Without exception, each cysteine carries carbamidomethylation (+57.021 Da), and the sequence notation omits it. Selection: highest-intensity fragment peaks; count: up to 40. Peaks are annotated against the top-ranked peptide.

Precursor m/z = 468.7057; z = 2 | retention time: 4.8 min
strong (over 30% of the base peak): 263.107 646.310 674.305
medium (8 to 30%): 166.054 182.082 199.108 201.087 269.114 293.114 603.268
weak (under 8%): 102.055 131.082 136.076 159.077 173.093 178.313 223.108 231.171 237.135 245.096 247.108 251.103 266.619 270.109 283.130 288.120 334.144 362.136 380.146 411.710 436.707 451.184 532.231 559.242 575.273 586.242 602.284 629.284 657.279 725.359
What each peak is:
166.054	y(1)
263.107	y(2)
334.144	y(3)
532.231	b(4)
266.619	b(4)^2
603.268	b(5)
674.305	b(6)
102.055	y(1)-CH4SO
199.108	y(2)-CH4SO
245.096	y(2)-H2O
586.242	b(5)-NH3
657.279	b(6)-NH3
575.273	a(5)
646.310	a(6)
436.707	p-CH4SO^2
173.093	internal-TA
Best candidate: RCNTAAPM[+15.9949]
Est. probability: 99%
Modifications: oxidation on M8 | Chemical formula: C35H61N13O13S2 | Error: +1.6 ppm | Share of listed intensity explained: 77% | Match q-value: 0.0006 | Taxon: Homo sapiens | Precursor neutral mass: 935.397 Da | Residues whose order the peaks leave open: R1-T4

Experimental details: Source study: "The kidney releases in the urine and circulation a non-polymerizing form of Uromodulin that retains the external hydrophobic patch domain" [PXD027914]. Sample: Homo sapiens. Sample details: method: Orbitrap Fusion Lumos, chymotrypsin digest, EThcD. Proteolysis: chymotrypsin. Fragmentation technique: HCD.